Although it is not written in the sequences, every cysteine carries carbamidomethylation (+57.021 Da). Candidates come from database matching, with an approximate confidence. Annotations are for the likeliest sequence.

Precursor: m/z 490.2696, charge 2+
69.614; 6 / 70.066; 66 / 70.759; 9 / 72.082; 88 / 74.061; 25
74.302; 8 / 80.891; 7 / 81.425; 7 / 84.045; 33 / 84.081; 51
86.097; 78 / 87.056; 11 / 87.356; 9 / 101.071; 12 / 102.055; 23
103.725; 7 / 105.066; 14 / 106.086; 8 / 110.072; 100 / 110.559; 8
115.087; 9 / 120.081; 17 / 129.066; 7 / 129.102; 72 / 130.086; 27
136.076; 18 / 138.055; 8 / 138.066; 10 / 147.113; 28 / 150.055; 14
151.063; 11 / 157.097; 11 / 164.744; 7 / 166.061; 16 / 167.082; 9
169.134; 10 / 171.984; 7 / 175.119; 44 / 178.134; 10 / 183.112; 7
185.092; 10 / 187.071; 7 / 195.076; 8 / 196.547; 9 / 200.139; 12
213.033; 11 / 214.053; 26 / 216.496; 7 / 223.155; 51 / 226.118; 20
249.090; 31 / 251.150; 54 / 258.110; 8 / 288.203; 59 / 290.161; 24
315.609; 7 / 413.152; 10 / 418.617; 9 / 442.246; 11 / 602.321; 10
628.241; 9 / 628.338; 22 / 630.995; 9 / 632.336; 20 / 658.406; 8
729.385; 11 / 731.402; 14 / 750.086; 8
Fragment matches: y1 +R at 175.12; y2 +L at 288.20; y6 at 628.34; y7 +T at 729.39; b2 +HL at 251.15; y4-H2O at 442.25; a2 at 223.16; internal PAG at 226.12; immonium P at 70.07; immonium T at 74.06; immonium L/I at 86.10; immonium H at 110.07
Best hit: HLTPAGDLR
Confidence: 90%
Other possibilities: none close
Mods: none
Calculated monoisotopic mass: 978.5247 Da
Mass error: -0.0 ppm
Intensity explained: 39%
Backbone bonds with an ion: 4 of 8
Taxon: Sparus aurata
Observed mass: 978.525 Da
Order taken from the database: H1-L2, P4-D7

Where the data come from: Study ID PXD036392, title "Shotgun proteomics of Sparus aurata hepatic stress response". The sample derives from Sparus aurata. Liver proteins extracted in urea/thiourea/CHAPS, cleaned up, SP3 digestion with Trypsin/LysC; 500 ng peptides on nanoLC (50 cm C18 EASY-Spray) coupled to Q Exactive, positive-mode DDA top-10 HCD, label-free. Conditions of this sample: material: liver; trial: hypoxia; time: 48 h. Digest: trypsin. Spectra from Q Exactive.